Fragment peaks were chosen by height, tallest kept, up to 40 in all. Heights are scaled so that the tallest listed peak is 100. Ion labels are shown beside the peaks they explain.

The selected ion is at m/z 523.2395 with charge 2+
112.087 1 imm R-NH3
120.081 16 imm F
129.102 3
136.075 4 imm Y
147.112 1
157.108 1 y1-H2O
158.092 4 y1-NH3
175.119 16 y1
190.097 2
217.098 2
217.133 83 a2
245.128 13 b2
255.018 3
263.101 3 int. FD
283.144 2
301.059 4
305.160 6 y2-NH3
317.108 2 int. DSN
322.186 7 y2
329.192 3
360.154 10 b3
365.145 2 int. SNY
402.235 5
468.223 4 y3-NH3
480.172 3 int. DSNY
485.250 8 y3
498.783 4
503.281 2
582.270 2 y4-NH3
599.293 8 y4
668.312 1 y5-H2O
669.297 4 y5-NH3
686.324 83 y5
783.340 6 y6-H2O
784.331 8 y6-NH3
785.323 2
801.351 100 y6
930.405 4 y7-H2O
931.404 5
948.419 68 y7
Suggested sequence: PFDSNYFR
Posterior probability: 0.99
Next best: none found
Mods: none
Elemental formula: C49H64N12O14
Calculated mass: 1044.4665 Da
Protein match: Inactive peptidyl-prolyl cis-trans isomerase FKBP6 (FKBP6, O75344)
Protein positions: 71-78
Organism: Homo sapiens
Order not fixed by the main ion series: none

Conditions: The sample comes from Homo sapiens. The peptides come from proteins digested with trypsin. The fragmentation method was HCD.